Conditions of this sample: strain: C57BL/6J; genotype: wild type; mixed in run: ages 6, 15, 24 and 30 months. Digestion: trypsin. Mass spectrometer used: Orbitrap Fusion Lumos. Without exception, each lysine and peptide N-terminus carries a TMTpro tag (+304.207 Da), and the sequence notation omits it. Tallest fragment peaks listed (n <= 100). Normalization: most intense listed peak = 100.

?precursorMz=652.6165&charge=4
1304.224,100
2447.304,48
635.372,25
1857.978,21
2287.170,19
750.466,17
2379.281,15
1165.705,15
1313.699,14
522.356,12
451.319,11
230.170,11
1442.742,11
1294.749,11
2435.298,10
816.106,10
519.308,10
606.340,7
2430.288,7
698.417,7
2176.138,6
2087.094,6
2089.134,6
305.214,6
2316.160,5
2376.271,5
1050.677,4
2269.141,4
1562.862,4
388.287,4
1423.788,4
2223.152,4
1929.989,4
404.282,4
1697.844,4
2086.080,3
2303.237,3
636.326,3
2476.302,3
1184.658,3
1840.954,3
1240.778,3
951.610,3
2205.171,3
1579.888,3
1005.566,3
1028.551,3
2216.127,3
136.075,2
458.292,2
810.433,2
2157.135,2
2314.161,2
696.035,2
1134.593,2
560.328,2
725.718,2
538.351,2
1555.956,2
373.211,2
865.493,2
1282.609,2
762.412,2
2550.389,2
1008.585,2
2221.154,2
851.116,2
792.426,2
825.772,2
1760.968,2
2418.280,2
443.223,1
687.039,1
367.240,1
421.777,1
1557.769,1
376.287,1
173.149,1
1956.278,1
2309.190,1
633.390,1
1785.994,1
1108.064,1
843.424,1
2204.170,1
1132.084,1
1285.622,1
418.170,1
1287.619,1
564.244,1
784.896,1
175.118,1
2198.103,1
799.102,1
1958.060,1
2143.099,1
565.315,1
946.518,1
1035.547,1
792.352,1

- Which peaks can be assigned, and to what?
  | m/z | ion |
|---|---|
| 451.319 | y1 |
| 522.356 | y2 |
| 750.466 | y4 |
| 865.493 | y5 |
| 1028.551 | y6 |
| 1184.658 | y7 |
| 1313.699 | y8 |
| 1442.742 | y9 |
| 1557.769 | y10 |
| 2089.134 | y12 |
| 2204.170 | y13 |
| 404.282 | b1 |
| 519.308 | b2 |
| 951.610 | b3 |
| 1050.677 | b4 |
| 1165.705 | b5 |
| 1294.749 | b6 |
| 1423.788 | b7 |
| 1579.888 | b8 |
| 1857.978 | b10 |
| 2086.080 | b12 |
| 696.035 | b12+++ |
| 2157.135 | b13 |
| 633.390 | y3-H2O |
| 1562.862 | b8-NH3 |
| 1840.954 | b10-NH3 |
| 376.287 | a1 |
| 1304.224 | parent++ |
| 136.075 | Y immonium |
| 305.214 | intact tag |
| 2087.094 | b12 13C |
| 2205.171 | y13 13C |

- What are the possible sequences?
  VDKVDEERYDVEAK - almost certain, 99%

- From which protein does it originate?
  Troponin I, cardiac muscle (Tnni3, P48787), residues 105 to 118.

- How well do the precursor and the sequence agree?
  m/z calculated: 652.6166. Resulting error: -0.2 ppm.

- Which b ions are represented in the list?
  b1, b2, b3, b4, b5, b6, b7, b8, b10, b12 and b13.

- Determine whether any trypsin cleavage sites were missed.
  Yes, 2; the enzyme did not cut after K3 and R8.